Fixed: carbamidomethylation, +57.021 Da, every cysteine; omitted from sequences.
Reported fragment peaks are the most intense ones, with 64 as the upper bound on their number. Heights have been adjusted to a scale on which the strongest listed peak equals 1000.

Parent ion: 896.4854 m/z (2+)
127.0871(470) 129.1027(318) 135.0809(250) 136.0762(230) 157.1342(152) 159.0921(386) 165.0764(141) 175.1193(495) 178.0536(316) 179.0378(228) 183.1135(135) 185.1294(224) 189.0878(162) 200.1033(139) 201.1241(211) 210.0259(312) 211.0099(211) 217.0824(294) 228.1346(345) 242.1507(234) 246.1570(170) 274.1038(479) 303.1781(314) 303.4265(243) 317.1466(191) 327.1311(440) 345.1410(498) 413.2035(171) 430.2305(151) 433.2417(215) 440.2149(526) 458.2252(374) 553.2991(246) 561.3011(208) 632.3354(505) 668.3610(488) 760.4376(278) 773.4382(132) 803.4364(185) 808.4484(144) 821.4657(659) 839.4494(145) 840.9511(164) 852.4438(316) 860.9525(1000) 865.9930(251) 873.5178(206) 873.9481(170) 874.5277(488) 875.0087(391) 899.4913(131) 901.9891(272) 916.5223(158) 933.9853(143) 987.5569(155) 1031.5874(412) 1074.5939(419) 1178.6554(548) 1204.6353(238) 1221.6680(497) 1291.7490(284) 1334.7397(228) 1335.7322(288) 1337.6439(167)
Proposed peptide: SEGALLFSAIK(carb)AQQSAK (90%)
Modifications: carbamylation on K11
Formula: C78H130N22O26
Mass error: +2.0 ppm
Bond coverage: 12 of 16
Protein: Periplasmic heavy metal sensor (NITINOP_0627, A0A0S4KVF5)
Taxon: Candidatus Nitrospira
Order taken from the database: S1-E2, Q14-K17
Fragment annotation:
b(5)-18: 440.2149
y(6): 632.3354
b(4): 345.1410
y(11): 1221.6680
b(3): 274.1038
b(4)-18: 327.1311
y(10): 1074.5939
b(5): 458.2252
y(1)-18: 129.1027
b(2): 217.0824
y(12) iso1: 1335.7322
b(6)-18: 553.2991
y(11)-17: 1204.6353
internal-GAL: 242.1507
y(12): 1334.7397
y(4): 433.2417
y(2)-17: 201.1241
y(5): 561.3011
a(4): 317.1466
y(7): 803.4364
a(2): 189.0878
y(8): 916.5223
y(9): 987.5569
a(5): 430.2305
y(8)-17: 899.4913

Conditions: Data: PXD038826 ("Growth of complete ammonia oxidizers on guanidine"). The specimen is from Candidatus Nitrospira inopinata. The protease used was trypsin. The measurements used Q Exactive HF as the mass spectrometer and HCD for fragmentation.